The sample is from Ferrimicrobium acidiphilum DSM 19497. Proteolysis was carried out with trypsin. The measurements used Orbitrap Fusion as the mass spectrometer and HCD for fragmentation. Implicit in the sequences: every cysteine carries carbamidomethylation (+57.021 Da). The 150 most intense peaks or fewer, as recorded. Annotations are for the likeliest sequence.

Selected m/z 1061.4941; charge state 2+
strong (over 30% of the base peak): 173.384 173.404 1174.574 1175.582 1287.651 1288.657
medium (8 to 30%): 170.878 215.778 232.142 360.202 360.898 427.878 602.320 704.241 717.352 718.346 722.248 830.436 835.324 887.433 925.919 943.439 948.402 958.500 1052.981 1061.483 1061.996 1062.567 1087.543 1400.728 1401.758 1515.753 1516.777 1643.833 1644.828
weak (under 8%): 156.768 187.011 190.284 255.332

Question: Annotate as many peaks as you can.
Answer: y2 +GR = 232.14, y3 +Q = 360.20, y5 +EL = 602.32, y6 +D = 717.35, y7 +I = 830.44, y8 +Q = 958.50, y9 +E = 1087.54, y10 +S = 1174.57, y11 +L = 1287.65, y12 +L = 1400.73, y13 +D = 1515.75, y15 +GA = 1643.83, b7 = 722.25, b8 +L = 835.32, b9 +L = 948.40, y17-18^2 = 943.44, b7-18 = 704.24, precursor-17^2 = 1052.98, y10 M+1 = 1175.58, y11 M+1 = 1288.66, y15 M+1 = 1644.83

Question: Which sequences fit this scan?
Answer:
1. SMMEGADLLSEQIDELQGR: confident

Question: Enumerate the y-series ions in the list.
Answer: y2, y3, y5, y6, y7, y8, y9, y10, y11, y12, y13 and y15.

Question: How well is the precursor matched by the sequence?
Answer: We calculate m/z 1061.4932, so the error is +0.9 ppm.

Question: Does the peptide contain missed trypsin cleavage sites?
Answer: There are none.

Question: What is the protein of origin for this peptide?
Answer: Chromosome partition protein Smc (smc3, A0A0D8FR47), residues 374 to 392.